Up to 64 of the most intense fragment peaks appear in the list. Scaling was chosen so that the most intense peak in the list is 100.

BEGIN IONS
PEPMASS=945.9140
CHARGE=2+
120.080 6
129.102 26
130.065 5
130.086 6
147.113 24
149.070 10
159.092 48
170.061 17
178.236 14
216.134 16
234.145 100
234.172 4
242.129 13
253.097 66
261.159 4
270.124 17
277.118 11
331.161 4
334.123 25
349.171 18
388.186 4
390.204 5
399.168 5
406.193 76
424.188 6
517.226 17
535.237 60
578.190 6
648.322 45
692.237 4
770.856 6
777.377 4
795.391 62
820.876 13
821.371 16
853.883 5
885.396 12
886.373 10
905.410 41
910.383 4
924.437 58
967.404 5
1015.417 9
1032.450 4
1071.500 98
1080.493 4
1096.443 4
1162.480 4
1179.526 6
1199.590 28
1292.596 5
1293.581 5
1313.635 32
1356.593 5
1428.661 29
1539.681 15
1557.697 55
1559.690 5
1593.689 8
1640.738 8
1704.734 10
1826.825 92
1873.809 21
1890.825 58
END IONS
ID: WM[+15.9949]EDNKFEFLEGDSK (near certain)
Elemental formula: C84H119N19O29S | Theoretical neutral mass: 1889.8142 Da | Bond coverage: 14 of 14 | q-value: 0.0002 | Protein match: Eukaryotic translation initiation factor 4 gamma 3 isoform X1 (LOC113495640, A0A7E5VPR5) | Position in protein: 1633-1647 | Organism: Trichoplusia ni | Neutral mass: 1889.813 Da
Assignments:
120.080	imm. F
129.102	y(1)-H2O
130.086	y(1)-NH3
147.113	y(1)
159.092	imm. W
216.134	y(2)-H2O
234.145	y(2)
261.159	internal FL
270.124	b(2)-CH4SO
277.118	internal FE
331.161	y(3)-H2O
334.123	b(2)
349.171	y(3)
388.186	y(4)-H2O
390.204	internal EFL
399.168	b(3)-CH4SO
406.193	y(4)
424.188	internal FEF
517.226	y(5)-H2O
535.237	y(5)
578.190	b(4)
648.322	y(6)
692.237	b(5)
770.856	y(13)-NH3^2+
777.377	y(7)-H2O
795.391	y(7)
924.437	y(8)
967.404	b(7)
1032.450	b(8)-CH4SO
1071.500	y(9)
1096.443	b(8)
1199.590	y(10)
1292.596	b(10)-CH4SO
1313.635	y(11)
1356.593	b(10)
1428.661	y(12)
1539.681	y(13)-H2O
1557.697	y(13)
1593.689	b(13)-CH4SO
1640.738	y(14)-CH4SO
1704.734	y(14)
1890.825	precursor

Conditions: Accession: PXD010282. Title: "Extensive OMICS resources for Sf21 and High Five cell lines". Species in the dataset: Spodoptera frugiperda and Trichoplusia ni. The sample: strain: High Five; material: cells; extract: tryptic peptides, high pH reversed-phase prefractionated; method: MaxQuant Andromeda peak list, HCD FTMS. Digest: trypsin. The peak lists were processed by MaxQuant, which moves fragments of known charge to their 1+ m/z.